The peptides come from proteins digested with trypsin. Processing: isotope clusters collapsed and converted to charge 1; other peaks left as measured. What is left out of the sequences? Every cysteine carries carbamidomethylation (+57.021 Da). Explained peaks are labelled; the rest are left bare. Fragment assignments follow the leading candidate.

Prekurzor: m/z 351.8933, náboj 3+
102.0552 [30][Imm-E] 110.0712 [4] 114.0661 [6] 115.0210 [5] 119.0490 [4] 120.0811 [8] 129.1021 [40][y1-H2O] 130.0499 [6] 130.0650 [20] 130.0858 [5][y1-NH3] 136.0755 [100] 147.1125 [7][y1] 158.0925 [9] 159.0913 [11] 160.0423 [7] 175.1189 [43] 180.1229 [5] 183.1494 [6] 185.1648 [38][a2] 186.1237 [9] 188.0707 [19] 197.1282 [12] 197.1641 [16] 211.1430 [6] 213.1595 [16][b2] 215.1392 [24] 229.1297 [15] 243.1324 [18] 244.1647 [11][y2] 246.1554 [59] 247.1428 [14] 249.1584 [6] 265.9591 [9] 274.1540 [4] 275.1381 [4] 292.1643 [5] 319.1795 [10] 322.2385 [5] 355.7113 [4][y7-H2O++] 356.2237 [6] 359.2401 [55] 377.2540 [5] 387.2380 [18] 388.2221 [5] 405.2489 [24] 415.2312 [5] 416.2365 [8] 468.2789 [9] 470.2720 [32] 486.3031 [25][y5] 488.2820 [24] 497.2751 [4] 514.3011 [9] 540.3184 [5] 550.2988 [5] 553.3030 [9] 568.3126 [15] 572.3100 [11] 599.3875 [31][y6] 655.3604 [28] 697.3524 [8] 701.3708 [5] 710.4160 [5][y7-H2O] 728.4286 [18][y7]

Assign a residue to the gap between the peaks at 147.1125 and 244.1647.
Peak-to-peak difference 97.0522; matches proline (P), residue mass 97.0528.

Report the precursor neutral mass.
1052.658 Da, from (m/z − 1.00728) × 3.

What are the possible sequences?
1. IVLELGGKPK [high]

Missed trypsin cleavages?
None.

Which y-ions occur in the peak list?
y1, y2, y5, y6 and y7.

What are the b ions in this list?
b2.